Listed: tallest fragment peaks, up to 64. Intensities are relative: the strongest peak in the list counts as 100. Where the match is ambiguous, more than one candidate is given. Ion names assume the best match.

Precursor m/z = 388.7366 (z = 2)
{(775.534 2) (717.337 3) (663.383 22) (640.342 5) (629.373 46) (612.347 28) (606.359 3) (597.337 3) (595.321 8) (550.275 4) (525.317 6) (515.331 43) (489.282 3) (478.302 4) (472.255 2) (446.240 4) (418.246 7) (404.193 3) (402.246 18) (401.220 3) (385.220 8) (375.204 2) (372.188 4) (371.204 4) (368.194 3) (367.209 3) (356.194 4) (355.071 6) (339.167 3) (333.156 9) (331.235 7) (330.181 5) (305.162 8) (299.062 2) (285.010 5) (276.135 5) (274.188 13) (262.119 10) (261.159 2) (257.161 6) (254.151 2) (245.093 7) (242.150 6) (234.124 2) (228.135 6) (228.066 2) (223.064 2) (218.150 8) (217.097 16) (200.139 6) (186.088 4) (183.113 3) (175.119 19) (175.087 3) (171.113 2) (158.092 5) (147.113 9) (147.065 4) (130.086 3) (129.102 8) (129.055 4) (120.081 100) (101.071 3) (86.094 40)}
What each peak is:
- y1, 147.113
- y2, 218.150
- y3, 331.235
- y4, 478.302
- y6, 606.359
- y7, 663.383
- b2, 171.113
- b3, 228.135
- b5, 446.240
- y1-H2O, 129.102
- y1-NH3, 130.086
- b7-H2O, 612.347
- a3, 200.139
- a5, 418.246
- int(GGA), 186.088
- int(FL), 261.159
- int(GAF), 276.135
- int(GGAF), 333.156
- immonium F, 120.081
Matches:
  IGGAFLAK - 0.99
Mods: none; Chemical formula: C37H61N9O9; Share of listed intensity explained: 40%; Cleavages seen: 7 of 7; Protein: Aspartate aminotransferase, mitochondrial (g.38568, A0A1B6ELQ9); Position in protein: 20-27; Precursor neutral mass: 775.459 Da

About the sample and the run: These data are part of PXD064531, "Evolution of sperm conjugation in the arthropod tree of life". Sample conditions: organism: Cuerna striata; material: spermatostyles (pooled from several males); extract: SDS-PAGE gel slice, in-gel tryptic digest; fraction: gel slice 3. Protein cleavage by trypsin. Tandem mass spectra were obtained on Orbitrap Fusion Lumos.